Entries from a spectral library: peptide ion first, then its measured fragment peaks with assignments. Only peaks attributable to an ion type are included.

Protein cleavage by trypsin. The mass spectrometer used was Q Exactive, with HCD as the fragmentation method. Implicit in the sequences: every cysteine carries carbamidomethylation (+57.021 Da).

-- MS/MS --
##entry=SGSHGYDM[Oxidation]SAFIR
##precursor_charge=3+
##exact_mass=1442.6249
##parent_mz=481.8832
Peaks
* 110.07;550 = imm. H
* 120.08;355 = imm. F
* 136.08;266 = imm. Y
* 145.06;96 = b_2
* 175.12;509 = y_1
* 271.18;117 = y_2-NH3
* 288.20;386 = y_2
* 341.16;82 = a_4
* 352.64;131 = b_7(2+)
* 369.15;92 = b_4
* 435.27;1000 = y_3
* 460.66;77 = b_9-H2O(2+)
* 506.31;514 = y_4
* 589.24;116 = b_6
* 593.34;593 = y_5
* 704.26;529 = b_7
* 851.30;86 = b_8
Match confidence: 99%

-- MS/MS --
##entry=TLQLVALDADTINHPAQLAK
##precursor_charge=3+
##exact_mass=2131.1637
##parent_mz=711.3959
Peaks
* 101.07;258 = imm. Q
* 110.07;56 = imm. H
* 129.10;107 = y_1-H2O
* 130.09;55 = y_1-NH3
* 147.11;152 = y_1
* 187.14;1000 = a_2
* 197.13;48 = b_2-H2O
* 215.14;308 = b_2
* 218.15;53 = y_2
* 284.20;52 = internal LVA
* 300.16;54 = internal ALD
* 343.20;196 = b_3
* 456.28;63 = b_4
* 627.38;166 = y_6
* 639.84;60 = y_12(2+)
* 697.36;83 = y_13(2+)
* 753.90;93 = y_14(2+)
* 789.42;183 = y_15(2+)
* 838.95;96 = y_16(2+)
* 878.49;93 = y_8
* 1092.62;54 = y_10
* 1207.65;53 = y_11
* 1393.71;53 = y_13
Match confidence: 99%